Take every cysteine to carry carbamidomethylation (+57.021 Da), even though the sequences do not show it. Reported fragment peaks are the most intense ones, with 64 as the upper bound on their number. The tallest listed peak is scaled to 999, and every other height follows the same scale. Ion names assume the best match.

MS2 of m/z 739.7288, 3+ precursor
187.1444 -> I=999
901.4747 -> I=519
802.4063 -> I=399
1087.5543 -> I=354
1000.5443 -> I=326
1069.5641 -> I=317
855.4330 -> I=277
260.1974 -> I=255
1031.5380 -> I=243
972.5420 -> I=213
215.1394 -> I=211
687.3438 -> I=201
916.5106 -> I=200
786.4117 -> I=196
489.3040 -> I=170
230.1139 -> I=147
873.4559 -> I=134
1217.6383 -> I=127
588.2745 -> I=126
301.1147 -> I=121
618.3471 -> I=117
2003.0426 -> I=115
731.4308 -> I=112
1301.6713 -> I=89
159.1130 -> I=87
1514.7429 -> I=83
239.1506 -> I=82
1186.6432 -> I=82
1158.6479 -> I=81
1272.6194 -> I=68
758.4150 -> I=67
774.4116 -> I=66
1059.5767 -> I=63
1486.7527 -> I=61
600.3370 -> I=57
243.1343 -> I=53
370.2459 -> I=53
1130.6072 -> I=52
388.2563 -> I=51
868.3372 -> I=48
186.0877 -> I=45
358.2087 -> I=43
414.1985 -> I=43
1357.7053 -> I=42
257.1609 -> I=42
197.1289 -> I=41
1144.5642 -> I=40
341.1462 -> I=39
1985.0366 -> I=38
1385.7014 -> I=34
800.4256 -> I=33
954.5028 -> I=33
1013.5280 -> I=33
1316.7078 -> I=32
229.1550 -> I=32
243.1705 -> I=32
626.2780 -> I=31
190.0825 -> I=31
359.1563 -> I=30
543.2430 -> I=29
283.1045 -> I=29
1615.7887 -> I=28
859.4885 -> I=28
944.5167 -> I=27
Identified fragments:
186.09 → int GQ
187.14 → a2
197.13 → b2-H2O
215.14 → b2
230.11 → int TQ
243.13 → int LE
243.17 → y2-NH3
257.16 → int QK
260.20 → y2
301.11 → int DGQ
341.15 → int ETQ-H2O
358.21 → int TQK
359.16 → int ETQ
370.25 → y3-H2O
388.26 → y3
414.20 → int DGQL
489.30 → y4
600.34 → y5-H2O
618.35 → y5
731.43 → y6
774.41 → a8
800.43 → b16^2+
802.41 → b8
859.49 → y7
901.47 → b9
916.51 → y8
972.54 → a10
1000.54 → b10
1013.53 → y9-H2O
1031.54 → y9
1069.56 → b11-H2O
1130.61 → y10
1158.65 → a12
1186.64 → b12
1217.64 → y11
1301.67 → b13
1316.71 → y12
1486.75 → b15
1985.04 → y19-H2O
2003.04 → y19
Best hit: TIGGTRSEVVSVDGQLETQKL
Match probability: 99%
Other candidates: none found
PTMs: none
Calculated mass: 2216.1648 Da
Error: -0.1 ppm
Explained intensity: 73%
Protein match: 2-oxoacid dehydrogenase acyltransferase catalytic domain-containing protein (dlat-2, O45279)
Protein positions: 266-286
Protein's organism: Caenorhabditis elegans
Neutral mass: 2216.165 Da

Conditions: The sample was sourced from Caenorhabditis elegans. Experimental condition: strain: syp-4::ha(ie29); gfp::cosa-1(meIs8); genotype: HA-tagged SYP-4, GFP-tagged COSA-1; material: meiotic nuclei from germline; time: young adult (48 hours after L1); medium: peptone-enriched nematode growth medium with E. coli OP50; treatment: bait: anti-HA antibody (SYP-4::HA); extract: anti-HA immunoprecipitation, in-gel digestion. Proteins were proteolysed with chymotrypsin.